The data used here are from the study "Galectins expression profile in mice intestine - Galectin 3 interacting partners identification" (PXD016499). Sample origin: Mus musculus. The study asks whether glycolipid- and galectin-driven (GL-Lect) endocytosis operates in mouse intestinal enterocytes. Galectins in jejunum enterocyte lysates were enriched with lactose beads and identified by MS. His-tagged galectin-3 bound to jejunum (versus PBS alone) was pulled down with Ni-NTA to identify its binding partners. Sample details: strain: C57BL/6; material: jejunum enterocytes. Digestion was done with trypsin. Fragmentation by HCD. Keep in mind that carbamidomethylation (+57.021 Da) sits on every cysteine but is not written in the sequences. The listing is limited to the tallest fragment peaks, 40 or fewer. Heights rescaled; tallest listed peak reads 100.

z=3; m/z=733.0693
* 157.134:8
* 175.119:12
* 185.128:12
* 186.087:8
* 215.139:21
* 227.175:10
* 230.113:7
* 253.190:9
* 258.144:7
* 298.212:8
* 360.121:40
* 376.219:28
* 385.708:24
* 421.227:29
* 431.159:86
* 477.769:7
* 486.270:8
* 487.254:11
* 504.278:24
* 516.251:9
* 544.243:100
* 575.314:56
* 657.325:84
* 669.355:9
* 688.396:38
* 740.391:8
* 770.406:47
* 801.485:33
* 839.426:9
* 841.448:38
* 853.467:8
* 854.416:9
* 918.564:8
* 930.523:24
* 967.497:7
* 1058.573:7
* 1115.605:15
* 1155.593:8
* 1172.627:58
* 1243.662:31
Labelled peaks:
* 376.219 = y3 +TQK
* 504.278 = y4 +Q
* 575.314 = y5 +A
* 688.396 = y6 +L
* 801.485 = y7 +L
* 930.523 = y8 +E
* 1058.573 = y9 +Q
* 1115.605 = y10 +G
* 1172.627 = y11 +G
* 1243.662 = y12 +A
* 360.121 = b3 +[Delta:H(2)C(2)]-M[Oxidation]AD
* 431.159 = b4 +A
* 544.243 = b5 +I
* 657.325 = b6 +I
* 770.406 = b7 +L
* 841.448 = b8 +A
* 258.144 = y2-NH3
* 486.270 = y4-H2O
* 487.254 = y4-NH3
* 1155.593 = y11-NH3
* 516.251 = a5
* 157.134 = AI-CO internal
* 185.128 = AI internal
* 186.087 = GQ internal
* 227.175 = II internal
* 230.113 = QT internal
* 298.212 = AII internal
Peptide: [Delta:H(2)C(2)]-M[Oxidation]ADAIILAIAGGQELLAQTQK (85%) / something else (15%)
PTMs: an acetaldehyde adduct on the N-terminus and oxidation on M1
Explained intensity: 83%
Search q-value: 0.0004
From protein: Protein transport protein Sec31A (Sec31a, Q3UPL0)
Position in protein: 594-614
Order not shown by the fragments: M1-D3, T19-K21